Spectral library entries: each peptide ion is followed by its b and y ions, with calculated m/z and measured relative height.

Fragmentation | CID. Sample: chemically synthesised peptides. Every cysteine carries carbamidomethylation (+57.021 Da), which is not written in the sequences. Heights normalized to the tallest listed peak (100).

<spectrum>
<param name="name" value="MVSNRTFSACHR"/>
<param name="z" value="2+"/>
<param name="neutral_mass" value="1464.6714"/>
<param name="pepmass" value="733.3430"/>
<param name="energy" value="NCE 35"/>
<mass>231.116 312.178 318.148 345.174 389.177 432.191 472.209 497.742 517.751 543.246 574.773 588.292 618.289 630.278 646.287 667.823 689.340 777.346 836.408 878.394 923.440 994.477 1034.495 1148.538 1154.508 1291.567</mass>
<h>3 11 3 3 1 3 17 4 8 20 1 24 10 30 14 12 27 28 12 58 9 23 1 1 34 100</h>
<ann>"b(2)" "y(2)" "b(3)" "b(6)++" "y(6)++" "b(4)" "y(3)" "b(9)++" "y(8)++" "y(4)" "y(9)++" "b(5)" "y(10)++" "y(5)" "b(11)++" "y(11)++" "b(6)" "y(6)" "b(7)" "y(7)" "b(8)" "b(9)" "y(8)" "y(9)" "b(10)" "b(11)"</ann>
</spectrum>

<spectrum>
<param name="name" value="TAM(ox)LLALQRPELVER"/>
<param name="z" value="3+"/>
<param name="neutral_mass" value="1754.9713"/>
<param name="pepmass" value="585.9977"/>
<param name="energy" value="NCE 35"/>
<mass>173.092 175.119 202.119 304.162 320.127 323.182 371.708 403.230 433.212 449.759 507.792 513.788 516.314 546.296 556.318 570.330 605.849 617.333 620.840 645.357 662.391 677.382 718.933 726.916 730.417 742.409 792.451 827.969 858.475 1014.576</mass>
<h>2 1 1 1 7 1 1 1 8 13 18 13 1 13 1 38 49 7 1 1 61 1 69 1 5 19 100 2 3 1</h>
<ann>"b(2)" "y(1)" "y(3)++" "y(2)" "b(3)" "y(5)++" "y(6)++" "y(3)" "b(4)" "y(7)++" "b(9)++" "y(8)++" "y(4)" "b(5)" "b(10)++" "y(9)++" "y(10)++" "b(6)" "b(11)++" "y(5)" "y(11)++" "b(12)++" "y(12)++" "b(13)++" "b(7)" "y(6)" "y(13)++" "y(14)++" "b(8)" "b(9)"</ann>
</spectrum>

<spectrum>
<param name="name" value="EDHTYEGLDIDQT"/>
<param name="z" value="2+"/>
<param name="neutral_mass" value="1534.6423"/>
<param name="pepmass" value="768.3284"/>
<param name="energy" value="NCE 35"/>
<mass>245.077 248.124 363.151 382.136 388.148 473.201 476.235 483.183 587.257 591.262 644.770 646.247 646.294 704.346 708.799 761.368 775.289 832.311 890.410 945.395 1053.474 1060.422 1154.521 1173.506 1288.533 1291.580 1406.607 1416.591</mass>
<h>1 1 4 1 1 1 1 1 6 5 7 7 7 5 100 2 2 2 4 17 1 9 1 14 7 1 1 1</h>
<ann>"b(2)" "y(2)" "y(3)" "b(3)" "b(6)++" "b(8)++" "y(4)" "b(4)" "b(10)++" "y(5)" "b(11)++" "b(5)" "y(11)++" "y(6)" "b(12)++" "y(7)" "b(6)" "b(7)" "y(8)" "b(8)" "y(9)" "b(9)" "y(10)" "b(10)" "b(11)" "y(11)" "y(12)" "b(12)"</ann>
</spectrum>

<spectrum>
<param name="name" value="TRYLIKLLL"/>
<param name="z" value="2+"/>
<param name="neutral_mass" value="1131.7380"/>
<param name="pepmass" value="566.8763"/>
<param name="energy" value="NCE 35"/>
<mass>243.686 245.186 258.156 324.197 356.770 358.270 388.245 421.219 438.302 444.787 486.365 501.329 516.352 534.303 599.449 647.388 712.533 775.482 875.596 888.567 1001.651</mass>
<h>1 18 5 1 1 4 2 4 4 90 20 100 2 17 3 61 3 37 2 33 6</h>
<ann>"y(4)++" "y(2)" "b(2)" "b(5)++" "y(6)++" "y(3)" "b(6)++" "b(3)" "y(7)++" "b(7)++" "y(4)" "b(8)++" "y(8)++" "b(4)" "y(5)" "b(5)" "y(6)" "b(6)" "y(7)" "b(7)" "b(8)"</ann>
</spectrum>

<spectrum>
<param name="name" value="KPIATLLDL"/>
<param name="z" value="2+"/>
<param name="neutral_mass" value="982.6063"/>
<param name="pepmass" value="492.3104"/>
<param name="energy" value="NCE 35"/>
<mass>226.155 247.129 312.708 339.239 360.213 369.250 410.276 426.763 473.297 511.324 574.345 624.408 645.382 737.492 758.466 852.519 855.519</mass>
<h>4 54 1 11 9 5 11 66 8 14 6 28 6 100 3 61 1</h>
<ann>"b(2)" "y(2)" "b(6)++" "b(3)" "y(3)" "b(7)++" "b(4)" "b(8)++" "y(4)" "b(5)" "y(5)" "b(6)" "y(6)" "b(7)" "y(7)" "b(8)" "y(8)"</ann>
</spectrum>

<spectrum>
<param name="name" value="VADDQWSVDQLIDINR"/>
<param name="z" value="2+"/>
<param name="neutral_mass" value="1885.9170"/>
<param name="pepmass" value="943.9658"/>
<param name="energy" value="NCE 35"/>
<mass>286.140 289.162 401.167 402.246 493.767 517.273 529.225 543.301 630.357 715.305 743.441 743.886 801.400 802.337 858.913 871.500 894.432 901.405 986.527 1016.432 1085.595 1144.491 1172.627 1257.575 1358.706 1370.659 1485.686 1486.765 1598.770 1601.792 1712.813 1716.819 1787.856</mass>
<h>1 8 3 20 1 90 8 1 37 20 33 33 1 7 1 23 1 14 88 10 32 9 100 20 36 41 12 11 13 2 4 1 1</h>
<ann>"b(3)" "y(2)" "b(4)" "y(3)" "y(8)++" "y(4)" "b(5)" "y(9)++" "y(5)" "b(6)" "y(6)" "y(12)++" "y(13)++" "b(7)" "y(14)++" "y(7)" "y(15)++" "b(8)" "y(8)" "b(9)" "y(9)" "b(10)" "y(10)" "b(11)" "y(11)" "b(12)" "b(13)" "y(12)" "b(14)" "y(13)" "b(15)" "y(14)" "y(15)"</ann>
</spectrum>

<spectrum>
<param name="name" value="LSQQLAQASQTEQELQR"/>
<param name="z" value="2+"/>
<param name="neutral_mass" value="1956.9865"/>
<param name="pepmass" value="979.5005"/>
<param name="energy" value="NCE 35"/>
<mass>303.178 329.182 416.262 457.241 516.259 545.304 570.325 595.294 641.362 659.323 673.363 751.384 769.420 802.405 815.413 840.457 879.442 903.453 922.958 927.489 1031.512 1055.548 1118.544 1156.596 1189.581 1285.638 1317.639 1388.676 1413.697 1501.760 1542.740 1629.819 1655.823 1783.882</mass>
<h>7 1 14 5 1 19 11 1 12 1 22 8 20 21 7 34 10 48 4 11 25 17 100 11 80 12 57 58 15 18 14 3 14 13</h>
<ann>"y(2)" "b(3)" "y(3)" "b(4)" "y(8)++" "y(4)" "b(5)" "y(10)++" "b(6)" "y(11)++" "y(5)" "y(13)++" "b(7)" "y(6)" "y(14)++" "b(8)" "y(15)++" "y(7)" "y(16)++" "b(9)" "y(8)" "b(10)" "y(9)" "b(11)" "y(10)" "b(12)" "y(11)" "y(12)" "b(13)" "y(13)" "b(14)" "y(14)" "b(15)" "b(16)"</ann>
</spectrum>

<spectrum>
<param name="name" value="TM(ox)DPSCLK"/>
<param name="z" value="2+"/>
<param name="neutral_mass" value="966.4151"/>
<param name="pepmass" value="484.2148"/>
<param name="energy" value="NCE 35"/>
<mass>147.113 249.090 254.133 260.197 360.173 364.117 420.228 433.691 461.170 507.260 548.202 604.312 708.233 719.339 821.317 866.375</mass>
<h>2 30 1 4 1 31 4 11 3 3 1 66 4 100 8 2</h>
<ann>"y(1)" "b(2)" "y(4)++" "y(2)" "y(6)++" "b(3)" "y(3)" "y(7)++" "b(4)" "y(4)" "b(5)" "y(5)" "b(6)" "y(6)" "b(7)" "y(7)"</ann>
</spectrum>

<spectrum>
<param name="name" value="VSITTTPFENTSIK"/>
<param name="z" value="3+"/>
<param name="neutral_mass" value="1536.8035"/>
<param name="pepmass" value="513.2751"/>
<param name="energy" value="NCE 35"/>
<mass>147.113 174.118 187.108 260.197 281.663 300.192 346.185 347.229 401.239 419.719 448.277 468.245 518.769 562.320 569.293 603.335 619.817 676.359 691.362 700.388 719.875 838.430 847.456 935.483 976.499 1036.531 1090.542 1191.589</mass>
<h>1 1 18 2 1 4 3 2 12 1 7 100 1 12 5 31 5 20 14 11 2 3 6 5 1 1 1 1</h>
<ann>"y(1)" "y(3)++" "b(2)" "y(2)" "y(5)++" "b(3)" "y(6)++" "y(3)" "b(4)" "y(7)++" "y(4)" "y(8)++" "y(9)++" "y(5)" "y(10)++" "b(6)" "y(11)++" "y(12)++" "y(6)" "b(7)" "y(13)++" "y(7)" "b(8)" "y(8)" "b(9)" "y(9)" "b(10)" "b(11)"</ann>
</spectrum>

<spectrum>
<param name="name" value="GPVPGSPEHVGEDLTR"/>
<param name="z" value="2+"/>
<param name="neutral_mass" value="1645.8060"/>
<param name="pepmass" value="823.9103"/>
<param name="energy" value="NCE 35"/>
<mass>254.150 276.167 351.203 389.251 408.224 463.738 479.243 495.256 504.278 507.754 528.259 572.275 576.786 592.309 620.302 629.789 633.320 648.813 686.331 690.342 697.339 721.352 736.854 746.873 789.410 795.400 858.410 926.469 957.479 1014.500 1055.512 1143.543 1152.564 1239.596 1258.570 1296.618 1371.654 1393.671 1472.702 1492.739</mass>
<h>1 1 1 3 1 2 1 1 2 1 1 1 3 1 2 1 1 1 1 7 100 1 1 4 3 1 1 4 3 1 1 1 11 1 3 2 1 8 1 1</h>
<ann>"b(3)" "y(2)" "b(4)" "y(3)" "b(5)" "y(8)++" "b(10)++" "b(6)" "y(4)" "b(11)++" "y(9)++" "b(12)++" "y(10)++" "b(7)" "y(11)++" "b(13)++" "y(5)" "y(12)++" "b(14)++" "y(6)" "y(13)++" "b(8)" "b(15)++" "y(14)++" "y(7)" "y(15)++" "b(9)" "y(8)" "b(10)" "b(11)" "y(9)" "b(12)" "y(10)" "y(11)" "b(13)" "y(12)" "b(14)" "y(13)" "b(15)" "y(14)"</ann>
</spectrum>

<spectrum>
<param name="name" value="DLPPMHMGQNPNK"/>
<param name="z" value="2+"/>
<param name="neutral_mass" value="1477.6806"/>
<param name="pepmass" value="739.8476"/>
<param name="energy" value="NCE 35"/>
<mass>229.118 261.156 326.171 329.169 346.165 358.208 423.224 440.196 463.219 472.251 504.225 554.264 561.247 577.266 600.310 625.792 657.331 682.334 691.323 788.372 822.364 879.385 925.431 1007.444 1056.471 1121.487 1153.524 1218.539 1250.577 1332.582</mass>
<h>1 1 1 1 1 1 1 1 1 1 1 1 2 2 2 100 4 29 2 3 1 1 2 1 1 4 6 1 2 1</h>
<ann>"b(2)" "y(2)" "b(3)" "y(6)++" "b(6)++" "y(3)" "b(4)" "b(8)++" "y(8)++" "y(4)" "b(9)++" "b(5)" "b(10)++" "y(10)++" "y(5)" "y(11)++" "y(6)" "y(12)++" "b(6)" "y(7)" "b(7)" "b(8)" "y(8)" "b(9)" "y(9)" "b(10)" "y(10)" "b(11)" "y(11)" "b(12)"</ann>
</spectrum>

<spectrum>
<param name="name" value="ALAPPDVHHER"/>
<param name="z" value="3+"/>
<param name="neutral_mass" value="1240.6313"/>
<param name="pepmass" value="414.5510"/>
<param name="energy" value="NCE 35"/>
<mass>175.119 185.128 221.114 256.166 289.643 304.162 339.178 353.218 401.216 441.220 445.217 493.744 529.262 534.267 565.298 664.366 677.348 792.375 801.425 889.427 986.480</mass>
<h>1 13 1 6 1 1 4 9 1 1 2 29 100 1 1 1 1 1 1 1 1</h>
<ann>"y(1)" "b(2)" "y(3)++" "b(3)" "y(4)++" "y(2)" "y(5)++" "b(4)" "b(8)++" "y(3)" "y(7)++" "y(8)++" "y(9)++" "b(10)++" "b(6)" "b(7)" "y(5)" "y(6)" "b(8)" "y(7)" "y(8)"</ann>
</spectrum>

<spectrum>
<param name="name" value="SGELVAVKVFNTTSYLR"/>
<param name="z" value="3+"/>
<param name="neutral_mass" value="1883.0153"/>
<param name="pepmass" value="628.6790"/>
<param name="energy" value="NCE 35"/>
<mass>175.119 226.137 274.103 288.203 320.177 387.187 442.266 451.266 486.256 501.256 515.800 538.298 557.293 572.822 614.838 623.346 639.346 656.361 664.372 673.869 699.891 717.385 740.394 749.425 784.456 805.967 854.437 855.459 883.525 898.999 1001.505 1030.593 1100.573 1144.636 1245.684</mass>
<h>1 1 13 12 1 26 5 11 45 15 15 46 22 19 39 1 16 19 55 12 73 8 32 100 8 26 12 11 14 4 2 5 2 2 1</h>
<ann>"y(1)" "y(3)++" "b(3)" "y(2)" "y(5)++" "b(4)" "b(9)++" "y(3)" "b(5)" "y(8)++" "b(10)++" "y(4)" "b(6)" "b(11)++" "y(10)++" "b(12)++" "y(5)" "b(7)" "y(11)++" "b(13)++" "y(12)++" "b(14)++" "y(6)" "y(13)++" "b(8)" "y(14)++" "y(7)" "b(16)++" "b(9)" "y(16)++" "y(8)" "b(10)" "y(9)" "b(11)" "b(12)"</ann>
</spectrum>

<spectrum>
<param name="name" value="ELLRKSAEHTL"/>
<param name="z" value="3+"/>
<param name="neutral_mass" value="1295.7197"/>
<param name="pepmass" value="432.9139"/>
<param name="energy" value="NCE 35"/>
<mass>132.102 233.150 243.134 250.129 256.663 329.164 356.218 364.227 370.208 393.211 399.745 464.267 471.262 499.251 527.804 532.796 570.288 583.320 584.346 640.414 657.320 727.446 785.415 927.526</mass>
<h>5 31 3 1 1 14 2 6 4 3 5 1 4 6 43 60 8 100 15 6 10 1 1 1</h>
<ann>"y(1)" "y(2)" "b(2)" "y(4)++" "b(4)++" "y(6)++" "b(3)" "b(6)++" "y(3)" "y(7)++" "b(7)++" "b(8)++" "y(8)++" "y(4)" "y(9)++" "b(9)++" "y(5)" "b(10)++" "y(10)++" "b(5)" "y(6)" "b(6)" "y(7)" "b(8)"</ann>
</spectrum>